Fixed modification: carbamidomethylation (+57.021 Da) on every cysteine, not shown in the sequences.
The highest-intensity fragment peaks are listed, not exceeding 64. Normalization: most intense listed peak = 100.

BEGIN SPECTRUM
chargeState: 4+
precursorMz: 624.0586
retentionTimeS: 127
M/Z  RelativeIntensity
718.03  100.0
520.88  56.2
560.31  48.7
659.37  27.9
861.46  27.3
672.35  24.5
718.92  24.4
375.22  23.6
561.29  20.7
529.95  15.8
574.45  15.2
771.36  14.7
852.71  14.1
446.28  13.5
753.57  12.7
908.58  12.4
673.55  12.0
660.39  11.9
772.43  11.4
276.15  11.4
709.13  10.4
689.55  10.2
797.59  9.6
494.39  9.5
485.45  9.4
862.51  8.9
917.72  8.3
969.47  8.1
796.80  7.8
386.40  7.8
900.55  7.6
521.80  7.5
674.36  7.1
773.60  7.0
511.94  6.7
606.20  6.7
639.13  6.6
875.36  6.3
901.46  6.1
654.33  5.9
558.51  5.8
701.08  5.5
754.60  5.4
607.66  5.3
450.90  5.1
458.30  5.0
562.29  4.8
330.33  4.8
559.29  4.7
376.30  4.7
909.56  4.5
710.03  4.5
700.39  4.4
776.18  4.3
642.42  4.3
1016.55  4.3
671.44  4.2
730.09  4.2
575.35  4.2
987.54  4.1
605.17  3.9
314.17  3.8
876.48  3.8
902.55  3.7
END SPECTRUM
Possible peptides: {"VDVGSTLVESAGETMDEIVNAVTR as its M+1 isotope": 0.90}
Formula: C103H174N28O41S
Calculated mass: 2491.2112 Da
Cleavages seen: 16 of 23
Stretches of unproven order: V1-V3, G4-S5, T6-L7, E13-T14, D16-E17, T23-R24
Ions assigned: 276.15 is y2 | 375.22 is y3 | 446.28 is y4 | 560.31 is y5 | 659.37 is y6 | 772.43 is y7 | 1016.55 is y9 | 574.45 is y10++ | 689.55 is y12++ | 718.03 is y13++ | 753.57 is y14++ | 314.17 is b3 | 458.30 is b5 | 672.35 is b7 | 771.36 is b8 | 900.55 is b9 | 987.54 is b10 | 494.39 is b10++ | 529.95 is b11++ | 917.72 is b18++ | 654.33 is b7-H2O | 969.47 is b10-H2O | 908.58 is b18-H2O++ | 376.30 is y3 13C | 561.29 is y5 13C | 660.39 is y6 13C | 773.60 is y7 13C

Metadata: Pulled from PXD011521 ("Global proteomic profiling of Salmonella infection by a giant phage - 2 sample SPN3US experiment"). The protease here was trypsin. The instrument in this experiment was LTQ Orbitrap Velos. MS2 resolution: low (0.5 m/z tolerance).